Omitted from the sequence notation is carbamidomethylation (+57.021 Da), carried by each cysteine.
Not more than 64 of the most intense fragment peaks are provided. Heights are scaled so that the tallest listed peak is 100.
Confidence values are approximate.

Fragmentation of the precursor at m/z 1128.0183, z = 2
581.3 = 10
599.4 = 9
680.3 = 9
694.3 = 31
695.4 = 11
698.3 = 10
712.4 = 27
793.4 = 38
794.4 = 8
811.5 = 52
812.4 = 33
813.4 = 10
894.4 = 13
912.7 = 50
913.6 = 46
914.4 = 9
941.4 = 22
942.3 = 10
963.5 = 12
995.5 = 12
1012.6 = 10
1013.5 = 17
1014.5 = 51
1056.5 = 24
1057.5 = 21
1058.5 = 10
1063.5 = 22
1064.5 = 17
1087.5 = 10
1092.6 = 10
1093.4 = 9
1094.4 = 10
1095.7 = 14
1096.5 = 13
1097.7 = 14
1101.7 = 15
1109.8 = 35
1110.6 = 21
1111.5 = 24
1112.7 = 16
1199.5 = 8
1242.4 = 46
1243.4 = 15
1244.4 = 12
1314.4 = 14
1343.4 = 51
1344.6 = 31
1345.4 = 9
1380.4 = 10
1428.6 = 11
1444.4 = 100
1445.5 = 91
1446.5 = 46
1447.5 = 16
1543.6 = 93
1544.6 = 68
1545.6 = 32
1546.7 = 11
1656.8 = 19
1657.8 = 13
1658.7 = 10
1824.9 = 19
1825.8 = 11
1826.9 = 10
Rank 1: LTDTPAIVTTDADEM[+15.9949]STQMAK 65%; or LTDTPAIVTTDADEMSTQM[+15.9949]AK 30%
The peaks do not settle the modification site.
Neutral mass: 2254.022 Da
Peak identities (first sequence): [(581.3, "b6-18"), (599.4, "b6"), (694.3, "b7-18"), (695.4, "b7-18 13C"), (712.4, "b7"), (793.4, "b8-18"), (794.4, "b8-18 13C"), (811.5, "b8"), (894.4, "b9-18"), (912.7, "b9"), (941.4, "y8"), (942.3, "y8 13C"), (963.5, "y18^2"), (995.5, "b10-18"), (1013.5, "b10"), (1056.5, "y9"), (1057.5, "y9 13C"), (1199.5, "b12"), (1242.4, "y11"), (1243.4, "y11 13C"), (1343.4, "y12"), (1344.6, "y12 13C"), (1444.4, "y13"), (1445.5, "y13 13C"), (1543.6, "y14"), (1544.6, "y14 13C"), (1656.8, "y15"), (1657.8, "y15 13C"), (1824.9, "y17"), (1825.8, "y17 13C")]

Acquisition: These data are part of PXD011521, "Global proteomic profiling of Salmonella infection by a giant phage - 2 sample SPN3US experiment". The digesting enzyme was trypsin. Data acquired on LTQ Orbitrap Velos. Fragments were measured at unit resolution, so match them within 0.5 m/z.